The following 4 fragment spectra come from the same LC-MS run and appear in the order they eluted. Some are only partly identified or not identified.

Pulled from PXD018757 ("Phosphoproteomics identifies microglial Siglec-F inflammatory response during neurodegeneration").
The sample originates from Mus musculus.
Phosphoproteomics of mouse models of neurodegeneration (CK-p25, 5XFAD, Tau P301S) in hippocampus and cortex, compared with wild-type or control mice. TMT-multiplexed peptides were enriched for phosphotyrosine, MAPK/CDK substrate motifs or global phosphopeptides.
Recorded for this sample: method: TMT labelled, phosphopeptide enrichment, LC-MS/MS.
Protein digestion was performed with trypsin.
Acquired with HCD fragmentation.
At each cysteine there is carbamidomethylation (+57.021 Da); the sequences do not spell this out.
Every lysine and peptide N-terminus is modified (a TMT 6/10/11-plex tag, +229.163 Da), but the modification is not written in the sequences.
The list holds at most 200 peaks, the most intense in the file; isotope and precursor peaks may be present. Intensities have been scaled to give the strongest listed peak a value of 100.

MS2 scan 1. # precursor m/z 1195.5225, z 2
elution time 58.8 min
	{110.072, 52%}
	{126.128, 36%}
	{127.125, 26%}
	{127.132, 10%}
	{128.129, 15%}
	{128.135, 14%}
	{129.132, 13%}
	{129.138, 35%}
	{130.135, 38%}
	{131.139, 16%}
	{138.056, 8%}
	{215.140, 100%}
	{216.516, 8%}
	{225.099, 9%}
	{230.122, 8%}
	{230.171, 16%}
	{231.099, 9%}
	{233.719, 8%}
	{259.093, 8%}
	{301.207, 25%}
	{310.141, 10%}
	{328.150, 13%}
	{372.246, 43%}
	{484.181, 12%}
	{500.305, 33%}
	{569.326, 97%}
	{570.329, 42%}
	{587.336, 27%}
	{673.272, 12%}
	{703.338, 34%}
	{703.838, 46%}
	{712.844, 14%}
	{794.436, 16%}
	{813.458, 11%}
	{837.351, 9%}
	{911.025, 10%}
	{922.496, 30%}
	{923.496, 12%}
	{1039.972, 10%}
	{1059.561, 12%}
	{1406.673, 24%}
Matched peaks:
215.140 y2 +PV
301.207 b1 +A
372.246 b2 +A
500.305 b3 +Q
569.326 b4-H3PO4
794.436 b6-H3PO4
922.496 b7-H3PO4
1059.561 b8-H3PO4
703.338 b12-H3PO4++
225.099 int. HS
231.099 int. TE
259.093 int. EE
310.141 int. PTE-H2O
328.150 int. PTE
673.272 int. PTEEES
110.072 Imm-H
230.171 cleaved tag
126.128 reporter
127.125 reporter
127.132 reporter
128.129 reporter
128.135 reporter
129.132 reporter
129.138 reporter
130.135 reporter
131.139 reporter
570.329 b4-H3PO4 iso1
703.838 b12-H3PO4++ iso1
923.496 b7-H3PO4 iso1
Suggested sequence: AAQS(+79.97)PQQHSSGDPTEEESPV 0.90
Chemical formula: C92[13C]4H150N26[15N]O42P | Theoretical neutral mass: 2389.0274 Da | Cleavages seen: 4 of 19 | From protein: Monocarboxylate transporter 1 (Slc16a1, P53986) | Neutral mass: 2389.030 Da

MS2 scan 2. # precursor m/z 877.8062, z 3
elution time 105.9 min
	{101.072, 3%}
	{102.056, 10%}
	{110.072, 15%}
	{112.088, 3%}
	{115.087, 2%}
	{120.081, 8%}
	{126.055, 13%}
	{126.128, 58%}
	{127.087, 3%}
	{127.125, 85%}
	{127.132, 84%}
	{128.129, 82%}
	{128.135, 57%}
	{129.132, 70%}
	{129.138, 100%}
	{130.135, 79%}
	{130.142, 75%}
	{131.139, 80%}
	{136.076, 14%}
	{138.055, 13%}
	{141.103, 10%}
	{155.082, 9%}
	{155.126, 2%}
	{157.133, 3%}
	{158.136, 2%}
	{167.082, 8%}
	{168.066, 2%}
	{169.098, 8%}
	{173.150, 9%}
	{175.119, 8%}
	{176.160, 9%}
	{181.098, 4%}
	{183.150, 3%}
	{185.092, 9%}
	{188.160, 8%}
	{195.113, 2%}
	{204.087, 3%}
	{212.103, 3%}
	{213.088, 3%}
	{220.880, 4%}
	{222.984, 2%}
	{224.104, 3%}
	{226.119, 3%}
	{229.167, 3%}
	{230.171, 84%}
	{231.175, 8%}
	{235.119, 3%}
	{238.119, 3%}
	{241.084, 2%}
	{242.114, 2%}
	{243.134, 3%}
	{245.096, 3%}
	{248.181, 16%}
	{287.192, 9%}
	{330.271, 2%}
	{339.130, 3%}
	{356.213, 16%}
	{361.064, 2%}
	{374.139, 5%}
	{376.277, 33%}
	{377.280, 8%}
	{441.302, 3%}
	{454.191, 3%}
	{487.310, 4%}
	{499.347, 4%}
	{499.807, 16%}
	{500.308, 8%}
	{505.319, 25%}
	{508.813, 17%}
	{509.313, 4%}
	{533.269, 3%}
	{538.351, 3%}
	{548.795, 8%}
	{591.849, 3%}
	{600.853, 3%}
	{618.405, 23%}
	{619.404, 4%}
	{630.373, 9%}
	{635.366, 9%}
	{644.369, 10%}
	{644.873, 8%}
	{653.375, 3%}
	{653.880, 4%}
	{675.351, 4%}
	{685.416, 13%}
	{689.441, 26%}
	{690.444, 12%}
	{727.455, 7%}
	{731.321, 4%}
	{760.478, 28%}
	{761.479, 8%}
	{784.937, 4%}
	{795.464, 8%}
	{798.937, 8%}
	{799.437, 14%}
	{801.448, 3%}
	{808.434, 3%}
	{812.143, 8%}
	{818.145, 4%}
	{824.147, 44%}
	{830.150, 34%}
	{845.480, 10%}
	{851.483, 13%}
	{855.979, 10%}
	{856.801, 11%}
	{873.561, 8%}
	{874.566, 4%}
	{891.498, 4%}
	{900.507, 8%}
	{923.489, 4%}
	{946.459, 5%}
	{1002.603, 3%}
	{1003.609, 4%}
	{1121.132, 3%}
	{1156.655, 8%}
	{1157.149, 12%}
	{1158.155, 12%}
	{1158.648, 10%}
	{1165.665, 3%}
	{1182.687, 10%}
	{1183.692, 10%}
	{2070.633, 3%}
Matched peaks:
376.277 y1 +K
505.319 y2 +E
618.405 y3 +L
689.441 y4 +A
760.478 y5 +A
873.561 y6 +L
1002.603 y7 +E
287.192 b1 +G
454.191 b2 +S(+79.97)
548.795 b6++
487.310 y2-H2O
356.213 b2-H3PO4
499.807 b6-H3PO4++
600.853 b8-H3PO4++
644.369 b9-H3PO4++
374.139 int. PM(+15.99)E
102.056 Imm-E
230.171 cleaved tag
126.128 reporter
127.125 reporter
127.132 reporter
128.129 reporter
128.135 reporter
129.132 reporter
129.138 reporter
130.135 reporter
130.142 reporter
131.139 reporter
231.175 cleaved tag iso1
377.280 y1 iso1
500.308 b6-H3PO4++ iso1
619.404 y3 iso1
644.873 b9-H3PO4++ iso1
690.444 y4 iso1
761.479 y5 iso1
874.566 y6 iso1
1003.609 y7 iso1
Suggested sequence: GS(+79.97)LGKDTTSPM(+15.99)ELAALEK 0.99
Chemical formula: C102[13C]12H195N23[15N]3O39PS | Theoretical neutral mass: 2630.3847 Da | Cleavages seen: 10 of 17 | From protein: Phosphofurin acidic cluster sorting protein 1 (Pacs1, Q8K212) | Neutral mass: 2630.397 Da

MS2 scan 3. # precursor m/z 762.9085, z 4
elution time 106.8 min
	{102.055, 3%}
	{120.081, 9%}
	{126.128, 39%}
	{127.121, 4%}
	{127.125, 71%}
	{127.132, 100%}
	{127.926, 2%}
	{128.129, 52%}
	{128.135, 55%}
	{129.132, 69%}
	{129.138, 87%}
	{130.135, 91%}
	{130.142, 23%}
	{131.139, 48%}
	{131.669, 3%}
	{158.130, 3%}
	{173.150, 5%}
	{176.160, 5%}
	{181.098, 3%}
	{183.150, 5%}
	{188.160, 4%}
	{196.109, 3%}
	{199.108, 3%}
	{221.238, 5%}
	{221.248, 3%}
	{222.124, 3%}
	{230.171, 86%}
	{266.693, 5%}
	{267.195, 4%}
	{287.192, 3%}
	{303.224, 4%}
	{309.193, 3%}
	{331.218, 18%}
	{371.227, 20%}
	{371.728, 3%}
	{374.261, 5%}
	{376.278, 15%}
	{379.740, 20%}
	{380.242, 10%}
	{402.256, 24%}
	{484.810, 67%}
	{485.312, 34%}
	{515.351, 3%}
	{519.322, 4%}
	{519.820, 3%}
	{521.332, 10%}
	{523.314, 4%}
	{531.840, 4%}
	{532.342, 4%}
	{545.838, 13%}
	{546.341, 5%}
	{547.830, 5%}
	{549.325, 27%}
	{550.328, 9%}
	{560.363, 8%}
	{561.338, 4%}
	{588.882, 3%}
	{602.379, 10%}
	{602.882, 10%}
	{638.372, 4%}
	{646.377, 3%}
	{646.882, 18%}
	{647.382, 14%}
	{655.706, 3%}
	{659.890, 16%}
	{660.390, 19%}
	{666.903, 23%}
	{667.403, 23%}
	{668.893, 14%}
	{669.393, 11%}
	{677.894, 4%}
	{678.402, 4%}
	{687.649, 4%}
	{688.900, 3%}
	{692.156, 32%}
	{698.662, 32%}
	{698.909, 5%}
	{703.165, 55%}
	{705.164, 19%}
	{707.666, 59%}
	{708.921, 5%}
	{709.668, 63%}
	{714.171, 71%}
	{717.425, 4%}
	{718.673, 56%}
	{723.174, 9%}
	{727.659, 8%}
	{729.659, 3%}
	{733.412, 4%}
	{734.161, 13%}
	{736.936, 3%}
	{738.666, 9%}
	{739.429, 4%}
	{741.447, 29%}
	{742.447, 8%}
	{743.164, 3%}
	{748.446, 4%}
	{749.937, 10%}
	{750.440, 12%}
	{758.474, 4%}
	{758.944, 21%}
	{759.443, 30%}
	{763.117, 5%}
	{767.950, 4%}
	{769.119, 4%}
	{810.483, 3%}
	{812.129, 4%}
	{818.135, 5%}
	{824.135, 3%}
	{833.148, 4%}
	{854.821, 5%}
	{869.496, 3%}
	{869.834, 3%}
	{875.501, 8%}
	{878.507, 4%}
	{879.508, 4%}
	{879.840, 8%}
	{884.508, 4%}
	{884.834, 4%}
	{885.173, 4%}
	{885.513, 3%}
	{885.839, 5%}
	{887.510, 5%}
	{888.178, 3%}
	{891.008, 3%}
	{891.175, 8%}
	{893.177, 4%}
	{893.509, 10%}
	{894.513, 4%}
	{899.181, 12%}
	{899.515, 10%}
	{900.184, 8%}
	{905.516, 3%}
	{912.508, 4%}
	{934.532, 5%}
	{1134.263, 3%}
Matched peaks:
376.278 y1 +K
266.693 y2++ +R
758.474 y4 +PE
379.740 y4++
484.810 y6++ +PL
331.218 b1 +T
402.256 b2 +A
549.325 b3 +F
646.377 b4 +P
733.412 b5 +S
545.838 b6++ +K
602.379 b7++ +L
666.903 b8++ +E
717.425 b9++ +T
515.351 y2-NH3
741.447 y4-NH3
371.227 y4-NH3++
519.322 y7-H3PO4++
668.893 y10-H3PO4++
758.944 b10-H3PO4++
303.224 a1
374.261 a2
521.332 a3
102.055 Imm-E
120.081 Imm-F
230.171 cleaved tag
126.128 reporter
127.121 reporter
127.125 reporter
127.132 reporter
128.129 reporter
128.135 reporter
129.132 reporter
129.138 reporter
130.135 reporter
130.142 reporter
131.139 reporter
371.728 y4-NH3++ iso1
380.242 y4++ iso1
485.312 y6++ iso1
519.820 y7-H3PO4++ iso1
546.341 b6++ iso1
550.328 b3 iso1
602.882 b7++ iso1
667.403 b8++ iso1
669.393 y10-H3PO4++ iso1
742.447 y4-NH3 iso1
759.443 b10-H3PO4++ iso1
Suggested sequence: TAFPSKLETT(+79.97)PTTS(+79.97)PLPERK 0.85
Chemical formula: C122[13C]12H223N28[15N]3O44P2 | Theoretical neutral mass: 3047.5954 Da | Cleavages seen: 13 of 19 | From protein: Leucine-rich repeat-containing protein 7 (Lrrc7, Q80TE7) | Neutral mass: 3047.605 Da

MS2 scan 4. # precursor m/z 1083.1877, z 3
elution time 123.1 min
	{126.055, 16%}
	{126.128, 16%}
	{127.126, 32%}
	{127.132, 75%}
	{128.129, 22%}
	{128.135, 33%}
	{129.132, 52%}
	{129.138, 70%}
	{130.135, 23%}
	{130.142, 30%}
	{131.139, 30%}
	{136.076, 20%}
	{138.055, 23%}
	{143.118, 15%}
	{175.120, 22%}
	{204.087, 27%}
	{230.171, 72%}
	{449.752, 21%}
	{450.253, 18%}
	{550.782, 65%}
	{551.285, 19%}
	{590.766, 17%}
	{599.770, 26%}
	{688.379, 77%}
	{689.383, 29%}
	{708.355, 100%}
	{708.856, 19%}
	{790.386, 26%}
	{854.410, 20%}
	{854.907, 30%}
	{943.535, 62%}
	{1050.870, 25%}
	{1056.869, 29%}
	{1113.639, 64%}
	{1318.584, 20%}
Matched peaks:
175.120 y1 +R
688.379 y6
943.535 y9 +GVV
1113.639 y11 +GI
599.770 b8++
449.752 b6-H3PO4++
550.782 b8-H3PO4++
590.766 b8-H2O++
708.355 b11-H3PO4++
854.410 b13-H3PO4++
136.076 Imm-Y
230.171 cleaved tag
126.128 reporter
127.126 reporter
127.132 reporter
128.129 reporter
128.135 reporter
129.132 reporter
129.138 reporter
130.135 reporter
130.142 reporter
131.139 reporter
450.253 b6-H3PO4++ iso1
551.285 b8-H3PO4++ iso1
689.383 y6 iso1
708.856 b11-H3PO4++ iso1
854.907 b13-H3PO4++ iso1
Suggested sequence: SQRIS(+79.97)DSDISDYEVDDGIGVVPPVGYR 0.50; S(+79.97)QRISDSDISDYEVDDGIGVVPPVGYR 0.35
The doubt is over which residue is modified.
From protein: Regulating synaptic membrane exocytosis protein 1 (Rims1, Q99NE5) | Neutral mass: 3246.541 Da